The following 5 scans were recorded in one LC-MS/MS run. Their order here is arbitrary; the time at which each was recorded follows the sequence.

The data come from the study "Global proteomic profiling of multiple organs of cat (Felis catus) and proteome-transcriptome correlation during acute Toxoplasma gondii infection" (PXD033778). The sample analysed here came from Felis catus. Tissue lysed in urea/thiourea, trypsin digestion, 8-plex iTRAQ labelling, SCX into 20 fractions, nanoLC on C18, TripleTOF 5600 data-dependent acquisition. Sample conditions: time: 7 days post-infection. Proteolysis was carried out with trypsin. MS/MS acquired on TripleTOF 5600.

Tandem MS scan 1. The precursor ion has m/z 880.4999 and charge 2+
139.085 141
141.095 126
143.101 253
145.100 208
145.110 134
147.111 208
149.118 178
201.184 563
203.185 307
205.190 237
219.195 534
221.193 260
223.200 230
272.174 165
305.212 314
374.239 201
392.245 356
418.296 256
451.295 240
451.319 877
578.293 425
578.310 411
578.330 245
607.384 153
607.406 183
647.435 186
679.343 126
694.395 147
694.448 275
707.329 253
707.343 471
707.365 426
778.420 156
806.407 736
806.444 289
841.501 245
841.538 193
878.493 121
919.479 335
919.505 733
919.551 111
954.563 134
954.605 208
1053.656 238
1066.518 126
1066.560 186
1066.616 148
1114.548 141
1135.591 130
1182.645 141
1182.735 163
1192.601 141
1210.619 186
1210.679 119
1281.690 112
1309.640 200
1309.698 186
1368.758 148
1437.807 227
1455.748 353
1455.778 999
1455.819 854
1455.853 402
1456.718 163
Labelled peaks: 451.319 y1 +K(itraq8), 607.406 y3 +GV, 694.448 y4 +S, 841.501 y5 +F, 954.605 y6 +L, 1053.656 y7 +V, 1368.758 y10 +ADE, 392.245 b1 +(itraq8)-S, 578.310 b3 +AD, 707.343 b4 +E, 806.407 b5 +V, 919.505 b6 +L, 1066.560 b7 +F, 1210.619 b9 +SG, 1309.698 b10 +V, 1135.591 b8-H2O, 1192.601 b9-H2O, 778.420 a5, 1281.690 a10, 305.212 whole tag
Peptide call: (itraq8)-SADEVLFSGVK(itraq8)
Confidence: 0.99
RT (min): 33.4

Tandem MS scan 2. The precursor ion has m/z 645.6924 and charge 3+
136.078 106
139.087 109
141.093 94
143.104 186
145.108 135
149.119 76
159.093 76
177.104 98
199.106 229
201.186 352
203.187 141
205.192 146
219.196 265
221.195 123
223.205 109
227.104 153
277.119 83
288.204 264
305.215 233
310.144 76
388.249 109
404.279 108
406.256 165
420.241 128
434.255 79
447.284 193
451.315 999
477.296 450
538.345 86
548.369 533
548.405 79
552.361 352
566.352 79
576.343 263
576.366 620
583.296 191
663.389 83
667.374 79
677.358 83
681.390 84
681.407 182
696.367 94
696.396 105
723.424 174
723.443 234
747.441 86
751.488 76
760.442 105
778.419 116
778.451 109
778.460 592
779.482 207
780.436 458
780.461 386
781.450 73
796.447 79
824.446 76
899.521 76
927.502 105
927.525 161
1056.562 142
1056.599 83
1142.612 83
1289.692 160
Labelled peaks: 451.315 y1 +K(itraq8), 552.361 y2 +T, 681.407 y3 +E, 778.460 y4 +P, 406.256 b1 +(itraq8)-T, 477.296 b2 +A, 576.366 b3 +V, 723.443 b4 +F, 780.461 b5 +G, 927.525 b6 +F, 1056.562 b7 +E, 663.389 y3-H2O, 760.442 y4-H2O, 548.369 a3, 899.521 a6, 199.106 int(TP), 227.104 int(PE), 277.119 int(FE)
Peptide call: (itraq8)-TAVFGFETPETK(itraq8)
Confidence: 0.99
RT (min): 35.3

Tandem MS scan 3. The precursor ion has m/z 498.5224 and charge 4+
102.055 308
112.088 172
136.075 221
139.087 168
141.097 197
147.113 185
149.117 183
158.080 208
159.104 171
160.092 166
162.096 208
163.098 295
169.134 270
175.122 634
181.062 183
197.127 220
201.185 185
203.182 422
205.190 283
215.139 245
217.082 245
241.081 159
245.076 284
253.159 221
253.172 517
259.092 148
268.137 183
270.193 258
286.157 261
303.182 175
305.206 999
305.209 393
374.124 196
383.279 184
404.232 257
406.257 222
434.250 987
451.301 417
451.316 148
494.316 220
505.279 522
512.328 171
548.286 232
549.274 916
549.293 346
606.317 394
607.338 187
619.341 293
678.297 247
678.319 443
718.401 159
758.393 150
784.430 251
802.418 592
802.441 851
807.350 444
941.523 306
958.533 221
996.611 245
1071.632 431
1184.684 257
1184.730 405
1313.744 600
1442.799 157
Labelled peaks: 175.122 y1 +R, 303.182 y2 +Q, 404.232 y3 +T, 505.279 y4 +T, 606.317 y5 +T, 802.441 y7 +PV, 958.533 y8 +R, 1071.632 y9 +L, 1184.730 y10 +L, 1313.744 y11 +E, 1442.799 y12 +E, 434.250 b1 +(itraq8)-E, 549.274 b2 +D, 678.319 b3 +E, 784.430 y7-H2O, 941.523 y8-NH3, 406.257 a1, 383.279 int(LLR), 102.055 imm(E), 112.088 imm(R-NH3)
Peptide call: (itraq8)-EDEELLRPVTTTQR
Confidence: 0.99
RT (min): 28.1

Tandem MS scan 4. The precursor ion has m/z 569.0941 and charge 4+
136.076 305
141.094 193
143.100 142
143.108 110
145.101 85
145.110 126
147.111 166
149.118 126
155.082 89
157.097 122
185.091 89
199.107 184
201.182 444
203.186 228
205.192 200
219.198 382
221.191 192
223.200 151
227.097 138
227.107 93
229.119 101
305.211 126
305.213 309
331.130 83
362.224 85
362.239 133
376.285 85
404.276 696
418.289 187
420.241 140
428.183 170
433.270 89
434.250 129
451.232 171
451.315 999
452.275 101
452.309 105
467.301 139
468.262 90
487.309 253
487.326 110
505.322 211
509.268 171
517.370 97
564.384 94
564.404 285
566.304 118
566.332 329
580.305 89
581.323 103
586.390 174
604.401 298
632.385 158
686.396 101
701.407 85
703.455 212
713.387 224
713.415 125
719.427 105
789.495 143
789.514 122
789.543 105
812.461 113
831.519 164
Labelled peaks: 451.315 y1 +K(itraq8), 564.404 y2 +L, 789.514 y4 +PQ, 404.276 b1 +(itraq8)-V, 505.322 b2 +T, 604.401 b3 +V, 703.455 b4 +V, 831.519 b6 +AG, 713.415 y10-NH3 2+, 487.326 b2-H2O, 586.390 b3-H2O, 376.285 a1, 305.211 whole tag
Peptide call: (itraq8)-VTVVAGPSQDIIPQLK(itraq8)
Confidence: 0.99
RT (min): 39.8

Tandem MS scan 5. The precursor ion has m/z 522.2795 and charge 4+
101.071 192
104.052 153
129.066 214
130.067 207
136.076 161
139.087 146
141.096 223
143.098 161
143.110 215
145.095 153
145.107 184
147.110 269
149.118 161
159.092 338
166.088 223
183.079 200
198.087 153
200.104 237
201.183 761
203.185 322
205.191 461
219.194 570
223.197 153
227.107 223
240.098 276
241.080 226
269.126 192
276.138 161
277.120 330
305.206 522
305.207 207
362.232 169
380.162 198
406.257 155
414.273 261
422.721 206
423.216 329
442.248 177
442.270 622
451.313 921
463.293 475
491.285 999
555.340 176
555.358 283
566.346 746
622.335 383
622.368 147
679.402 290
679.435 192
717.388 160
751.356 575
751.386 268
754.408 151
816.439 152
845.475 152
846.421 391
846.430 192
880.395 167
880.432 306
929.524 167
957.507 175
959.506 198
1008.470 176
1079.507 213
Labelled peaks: 451.313 y1 +K(itraq8), 566.346 y2 +D, 679.435 y3 +I, 491.285 b1 +(itraq8)-W, 622.335 b2 +M, 751.386 b3 +E, 880.432 b4 +E, 1008.470 b5 +Q, 1079.507 b6 +A, 463.293 a1, 101.071 imm(Q), 104.052 imm(M), 159.092 imm(W)
Peptide call: (itraq8)-WMEEQAQSLIDK(itraq8)
Confidence: 0.99
RT (min): 42.5